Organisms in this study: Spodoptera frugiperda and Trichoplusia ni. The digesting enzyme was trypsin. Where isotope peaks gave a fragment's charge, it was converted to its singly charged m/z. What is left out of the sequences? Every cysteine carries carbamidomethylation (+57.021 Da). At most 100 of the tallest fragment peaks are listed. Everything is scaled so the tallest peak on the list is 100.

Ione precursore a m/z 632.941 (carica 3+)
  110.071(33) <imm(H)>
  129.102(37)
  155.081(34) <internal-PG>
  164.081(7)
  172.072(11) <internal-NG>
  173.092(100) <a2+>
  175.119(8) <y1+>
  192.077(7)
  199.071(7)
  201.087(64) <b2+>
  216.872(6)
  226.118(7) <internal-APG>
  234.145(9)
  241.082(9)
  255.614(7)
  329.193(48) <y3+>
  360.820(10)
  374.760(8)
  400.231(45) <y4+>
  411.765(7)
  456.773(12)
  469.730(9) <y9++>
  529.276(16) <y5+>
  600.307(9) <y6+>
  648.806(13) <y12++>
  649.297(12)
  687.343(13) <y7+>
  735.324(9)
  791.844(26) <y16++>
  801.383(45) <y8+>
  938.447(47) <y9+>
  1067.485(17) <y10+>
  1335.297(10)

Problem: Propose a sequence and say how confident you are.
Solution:
#1 AENGGGDTQEHNSAEAPGR: 0.99

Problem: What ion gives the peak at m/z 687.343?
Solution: Identity of m/z 687.343: y7+ - the last 7 residues (SAEAPGR), charge 1+.

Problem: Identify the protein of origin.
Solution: RNA-binding protein squid isoform X1 (LOC118269745, A0A9R0EKE2, Spodoptera frugiperda), residues 20 to 38 (shared; other genes: 2).

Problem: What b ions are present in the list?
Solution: b2.

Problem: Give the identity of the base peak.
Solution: The m/z 173.092 peak is a2+, meaning the first 2 residues (AE), charge 1+, minus CO.